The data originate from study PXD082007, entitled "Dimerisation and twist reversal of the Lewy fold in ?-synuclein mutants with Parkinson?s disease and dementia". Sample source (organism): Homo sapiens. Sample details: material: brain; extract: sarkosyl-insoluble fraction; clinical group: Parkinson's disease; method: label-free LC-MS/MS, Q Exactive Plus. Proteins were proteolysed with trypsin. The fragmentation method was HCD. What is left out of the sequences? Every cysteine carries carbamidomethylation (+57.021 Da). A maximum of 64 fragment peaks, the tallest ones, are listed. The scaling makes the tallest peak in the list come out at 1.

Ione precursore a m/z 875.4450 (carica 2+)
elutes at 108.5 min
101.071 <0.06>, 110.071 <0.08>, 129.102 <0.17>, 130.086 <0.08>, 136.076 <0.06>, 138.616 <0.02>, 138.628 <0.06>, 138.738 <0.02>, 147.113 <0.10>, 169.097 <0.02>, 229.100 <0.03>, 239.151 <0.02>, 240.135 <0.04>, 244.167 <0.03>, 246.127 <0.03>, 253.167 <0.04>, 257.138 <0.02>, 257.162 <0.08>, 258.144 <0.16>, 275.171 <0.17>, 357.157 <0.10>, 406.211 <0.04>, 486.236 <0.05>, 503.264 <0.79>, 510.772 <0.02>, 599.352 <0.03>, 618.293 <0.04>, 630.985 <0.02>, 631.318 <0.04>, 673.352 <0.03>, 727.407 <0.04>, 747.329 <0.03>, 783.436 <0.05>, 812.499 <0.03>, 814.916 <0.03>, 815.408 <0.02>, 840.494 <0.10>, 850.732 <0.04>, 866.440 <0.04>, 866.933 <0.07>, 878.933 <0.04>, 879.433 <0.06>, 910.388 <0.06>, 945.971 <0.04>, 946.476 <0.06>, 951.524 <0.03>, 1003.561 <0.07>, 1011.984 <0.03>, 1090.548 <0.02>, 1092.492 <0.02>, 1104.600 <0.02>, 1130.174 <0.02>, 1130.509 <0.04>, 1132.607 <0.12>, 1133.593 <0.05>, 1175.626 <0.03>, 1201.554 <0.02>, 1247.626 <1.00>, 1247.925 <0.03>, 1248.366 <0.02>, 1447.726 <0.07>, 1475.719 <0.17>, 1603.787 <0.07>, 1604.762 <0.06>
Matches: {"IRLSEQIYEDPMQK": 0.99}
Elemental formula: C76H124N20O25S
Monoisotopic mass: 1748.8767 Da
Precursor mass error: -0.7 ppm
Share of listed intensity explained: 77%
Organism: Homo sapiens
Residues the ladder does not order: I1-E5
Ions assigned:
  101.071 Q immonium
  129.102 y1-H2O
  130.086 y1-NH3
  136.076 Y immonium
  147.113 y1
  229.100 PM internal
  253.167 b2-NH3
  257.162 y2-H2O
  258.144 y2-NH3
  275.171 y2
  357.157 PMQ internal
  406.211 y3
  486.236 y4-NH3
  503.264 y4
  599.352 b5
  618.293 y5
  727.407 b6
  747.329 y6
  812.499 a7
  840.494 b7
  866.440 prec-H2O++
  866.933 prec-NH3++
  910.388 y7
  1003.561 b8
  1104.600 a9
  1132.607 b9
  1247.626 b10
  1447.726 a12
  1475.719 b12
  1603.787 b13